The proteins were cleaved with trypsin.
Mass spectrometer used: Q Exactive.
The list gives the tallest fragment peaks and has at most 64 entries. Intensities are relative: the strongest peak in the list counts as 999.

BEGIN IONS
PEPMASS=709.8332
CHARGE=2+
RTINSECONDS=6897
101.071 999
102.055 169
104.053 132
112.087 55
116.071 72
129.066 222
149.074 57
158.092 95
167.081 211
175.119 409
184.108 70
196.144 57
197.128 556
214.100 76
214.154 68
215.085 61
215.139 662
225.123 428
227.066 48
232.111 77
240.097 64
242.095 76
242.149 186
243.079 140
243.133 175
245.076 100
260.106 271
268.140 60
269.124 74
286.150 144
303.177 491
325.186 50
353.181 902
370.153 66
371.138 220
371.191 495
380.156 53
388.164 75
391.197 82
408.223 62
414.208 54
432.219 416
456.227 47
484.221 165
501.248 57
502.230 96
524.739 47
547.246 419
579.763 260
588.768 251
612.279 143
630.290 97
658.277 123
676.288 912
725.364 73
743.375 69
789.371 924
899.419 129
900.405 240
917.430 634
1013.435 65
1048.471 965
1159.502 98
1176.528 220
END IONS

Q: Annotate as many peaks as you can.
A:
175.12,y1 +R
303.18,y2 +Q
432.22,y3 +E
547.25,y4 +D
676.29,y5 +E
789.37,y6 +I
917.43,y7 +Q
1048.47,y8 +M
524.74,y8++
1176.53,y9 +Q
588.77,y9++
243.13,b2 +EL
371.19,b3 +Q
502.23,b4 +M
630.29,b5 +Q
743.38,b6 +I
158.09,y1-NH3
286.15,y2-NH3
414.21,y3-H2O
658.28,y5-H2O
899.42,y7-H2O
900.41,y7-NH3
1159.50,y9-NH3
579.76,y9-H2O++
225.12,b2-H2O
353.18,b3-H2O
484.22,b4-H2O
612.28,b5-H2O
725.36,b6-H2O
102.06,a1
215.14,a2
214.15,int. LQ-CO
227.07,int. ED-H2O
232.11,int. QM-CO
242.15,int. LQ
245.08,int. ED
260.11,int. QM
388.16,int. QMQ
501.25,int. LQMQ
101.07,Q immonium
104.05,M immonium
112.09,R-NH3 immonium

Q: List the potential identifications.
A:
#1 ELQMQIEDEQR	99%

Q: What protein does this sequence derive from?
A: BMA-MYO-3 (Bma-myo-3, A0A1P6BIP7), residues 1666 to 1676.

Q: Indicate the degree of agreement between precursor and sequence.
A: Theory gives m/z 709.8326; the error is then +0.8 ppm.

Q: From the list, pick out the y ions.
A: y1, y2, y3, y4, y5, y6, y7, y8 and y9.